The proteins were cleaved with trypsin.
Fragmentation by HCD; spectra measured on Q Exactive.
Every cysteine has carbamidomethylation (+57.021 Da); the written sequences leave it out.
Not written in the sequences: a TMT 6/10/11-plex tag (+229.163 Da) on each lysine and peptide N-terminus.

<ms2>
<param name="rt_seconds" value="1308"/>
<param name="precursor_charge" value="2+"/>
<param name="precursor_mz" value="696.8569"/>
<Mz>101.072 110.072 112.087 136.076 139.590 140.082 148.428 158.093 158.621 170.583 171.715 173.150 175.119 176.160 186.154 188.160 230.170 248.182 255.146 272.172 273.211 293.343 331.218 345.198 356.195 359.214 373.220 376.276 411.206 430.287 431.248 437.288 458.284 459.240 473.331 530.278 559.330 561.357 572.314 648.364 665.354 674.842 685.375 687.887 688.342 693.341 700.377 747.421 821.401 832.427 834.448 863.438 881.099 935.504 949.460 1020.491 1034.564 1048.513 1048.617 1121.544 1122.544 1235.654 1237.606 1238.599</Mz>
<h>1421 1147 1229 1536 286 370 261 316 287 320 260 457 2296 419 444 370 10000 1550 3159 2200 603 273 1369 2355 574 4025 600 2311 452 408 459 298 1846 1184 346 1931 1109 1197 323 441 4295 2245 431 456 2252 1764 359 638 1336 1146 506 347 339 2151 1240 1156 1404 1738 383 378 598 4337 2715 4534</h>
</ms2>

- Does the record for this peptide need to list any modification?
  None.

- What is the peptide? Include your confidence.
  DNAYQQATPR (99%)

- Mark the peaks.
  immonium Q 101.072; immonium R-NH3 112.087; immonium Y 136.076; y1-NH3 158.093; y1 175.119; tag ion 230.170; y2-NH3 255.146; y2 272.172; b1 345.198; y3-NH3 356.195; y3 373.220; a2 431.248; b2 459.240; b3 530.278; y5 572.314; p-NH3(2+) 688.342; b4 693.341; y6 700.377; b5 821.401; y7 863.438; b6 949.460; b7 1020.491; y9 1048.513; b8 1121.544

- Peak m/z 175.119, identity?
  The ion y1 accounts for m/z 175.119: the last residue (R), charge 1+.

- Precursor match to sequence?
  The m/z calculates to 696.8571, so the error is -0.3 ppm.

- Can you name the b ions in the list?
  b1, b2, b3, b4, b5, b6, b7 and b8.